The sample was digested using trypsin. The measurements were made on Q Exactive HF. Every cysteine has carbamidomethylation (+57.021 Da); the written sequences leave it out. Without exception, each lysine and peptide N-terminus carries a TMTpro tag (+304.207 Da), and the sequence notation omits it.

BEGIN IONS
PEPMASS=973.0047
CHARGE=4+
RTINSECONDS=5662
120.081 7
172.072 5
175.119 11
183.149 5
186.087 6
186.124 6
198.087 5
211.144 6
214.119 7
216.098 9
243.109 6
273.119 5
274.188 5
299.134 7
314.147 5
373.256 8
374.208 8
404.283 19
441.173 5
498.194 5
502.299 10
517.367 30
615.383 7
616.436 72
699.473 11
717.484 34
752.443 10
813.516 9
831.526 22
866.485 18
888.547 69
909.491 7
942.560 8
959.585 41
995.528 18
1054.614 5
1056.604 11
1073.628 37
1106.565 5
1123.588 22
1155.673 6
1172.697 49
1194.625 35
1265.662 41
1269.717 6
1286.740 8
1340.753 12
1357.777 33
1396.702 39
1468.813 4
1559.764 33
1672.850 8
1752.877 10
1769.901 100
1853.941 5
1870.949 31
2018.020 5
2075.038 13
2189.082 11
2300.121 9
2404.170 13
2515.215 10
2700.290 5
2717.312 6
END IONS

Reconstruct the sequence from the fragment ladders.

Charge 4+ and m/z 973.0047 put the neutral mass of the precursor at 3887.990 Da.

y ladder from the C-terminus, baseline water + proton = 19.018:
y1 175.119: +156.101 = R
y2 274.188: +99.069 = V
y3 373.256: +99.068 = V
y4 502.299: +129.043 = E
y5 615.383: +113.084 = L/I
y6 752.443: +137.060 = H
y7 866.485: +114.042 = N
y8 995.528: +129.043 = E
y9 1123.588: +128.060 = Q
y10 1194.625: +71.037 = A
y11 1265.662: +71.037 = A
y12 1396.702: +131.040 = M
y13 1559.764: +163.062 = Y
y14 1672.850: +113.086 = L/I
y15 1769.901: +97.051 = P
y16 1870.949: +101.048 = T
y17 2018.020: +147.071 = F
y18 2075.038: +57.018 = G
y19 2189.082: +114.044 = N
y21 2404.170: +215.088 = tentatively N + T, or Q + S, order unknown
y ion 2717.312: +313.142 = a gap (residues unknown)
End of the y ladder to MH+: 1171.68 = a gap (residues unknown)

With a proton (1.007) as the starting point, the b ladder from the N-terminus reads:
b1 404.283: +403.276 = V with the terminal +304.21
b2 517.367: +113.084 = L/I
b3 616.436: +99.069 = V
b4 717.484: +101.048 = T
b5 831.526: +114.042 = N
b6 888.547: +57.021 = G
b7 959.585: +71.038 = A
b8 1073.628: +114.043 = N
b9 1172.697: +99.069 = V
b10 1286.740: +114.043 = N
b11 1357.777: +71.037 = A

Between the cleavages of b 1357.777 and y 2404.170, by the precursor mass: 128.06 = Q

What the steps support is VLVTNGANVNAQ(215.088 Da)NGFTPLYMAAQENHLEVVR; they leave the rest open. Leu and Ile weigh the same, so both are written L.

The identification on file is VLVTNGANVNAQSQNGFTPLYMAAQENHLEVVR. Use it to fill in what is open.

SQ weighs 215.091, for the gap of 215.088.
The whole peptide comes to 3887.991 Da, against 3887.990 measured.

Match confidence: confident, 99%
Peaks accounted for: 120.081 -> Imm-F | 172.072 -> int(NG) | 175.119 -> y1 | 183.149 -> int(PL-CO) | 186.087 -> int(AN) | 186.124 -> int(NV-CO) | 198.087 -> int(TN-H2O) | 211.144 -> int(PL) | 214.119 -> int(NV) | 216.098 -> int(TN) | 243.109 -> int(QN) | 273.119 -> int(TNG) | 274.188 -> y2 | 314.147 -> int(NAQ) | 373.256 -> y3 | 374.208 -> int(PLY) | 404.283 -> b1 | 502.299 -> y4 | 517.367 -> b2 | 615.383 -> y5 | 616.436 -> b3 | 699.473 -> b4-H2O | 717.484 -> b4 | 752.443 -> y6 | 813.516 -> b5-H2O | 831.526 -> b5 | 866.485 -> y7 | 888.547 -> b6 | 942.560 -> b7-NH3 | 959.585 -> b7 | 995.528 -> y8 | 1056.604 -> b8-NH3 | 1073.628 -> b8 | 1106.565 -> y9-NH3 | 1123.588 -> y9 | 1155.673 -> b9-NH3 | 1172.697 -> b9 | 1194.625 -> y10 | 1265.662 -> y11 | 1269.717 -> b10-NH3 | 1286.740 -> b10 | 1340.753 -> b11-NH3 | 1357.777 -> b11 | 1396.702 -> y12 | 1468.813 -> b12-NH3 | 1559.764 -> y13 | 1672.850 -> y14 | 1752.877 -> y15-NH3 | 1769.901 -> y15 | 1870.949 -> y16 | 2018.020 -> y17 | 2075.038 -> y18 | 2189.082 -> y19 | 2300.121 -> y20-NH3 | 2404.170 -> y21 | 2515.215 -> y22-NH3 | 2700.290 -> y24-NH3 | 2717.312 -> y24